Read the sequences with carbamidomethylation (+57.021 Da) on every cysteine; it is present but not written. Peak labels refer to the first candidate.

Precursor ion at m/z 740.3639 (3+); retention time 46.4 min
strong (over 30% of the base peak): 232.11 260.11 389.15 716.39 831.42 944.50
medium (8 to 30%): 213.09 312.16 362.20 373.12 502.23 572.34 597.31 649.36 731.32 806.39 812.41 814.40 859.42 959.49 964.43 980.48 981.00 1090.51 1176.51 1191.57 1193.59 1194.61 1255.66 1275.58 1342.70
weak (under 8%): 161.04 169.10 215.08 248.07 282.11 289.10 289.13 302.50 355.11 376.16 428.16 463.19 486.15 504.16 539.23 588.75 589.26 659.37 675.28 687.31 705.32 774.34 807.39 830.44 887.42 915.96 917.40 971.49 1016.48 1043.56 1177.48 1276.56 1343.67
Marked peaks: 362.20: y3 +SQK; 572.34: y5 +PI; 659.37: y6 +S; 716.39: y7 +G; 831.42: y8 +N[Deamidated]; 944.50: y9 +I; 1043.56: y10 +V; 1255.66: y12 +PD; 1342.70: y13 +S; 859.42: y16++ +SCK; 915.96: y17++ +I; 980.48: y18++ +E; 260.11: b2 +CV; 389.15: b3 +E; 502.23: b4 +I; 589.26: b5 +S; 964.43: b8 +CKS; 1176.51: b10 +PD; 588.75: b10++; 1275.58: b11 +V; 814.40: y8-NH3; 807.39: y15-NH3++; 971.49: y18-H2O++; 232.11: a2; 213.09: internal PD; 248.07: internal SC; 289.13: internal CK; 312.16: internal PDV; 376.16: internal SCK; 463.19: internal SCKS
Candidate peptides:
1. CVEISCKSPDVIN[Deamidated]GSPISQK, probability 0.99
Theoretical neutral mass: 2218.0610 Da; Precursor error: +4.0 ppm; Backbone bonds with an ion: 13 of 19; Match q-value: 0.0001; Protein match: Complement factor H (CFH, P08603); Residues the ladder does not order: C1-V2, C6-K7, P9-D10, P16-I17, S18-K20

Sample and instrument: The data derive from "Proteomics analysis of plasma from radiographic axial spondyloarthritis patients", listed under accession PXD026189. Sample organism: Homo sapiens. Sample conditions: material: depleted plasma; treatment: adalimumab; clinical group: axial spondyloarthritis, responder. The digest was prepared with trypsin. For these measurements the instrument was Q Exactive HF.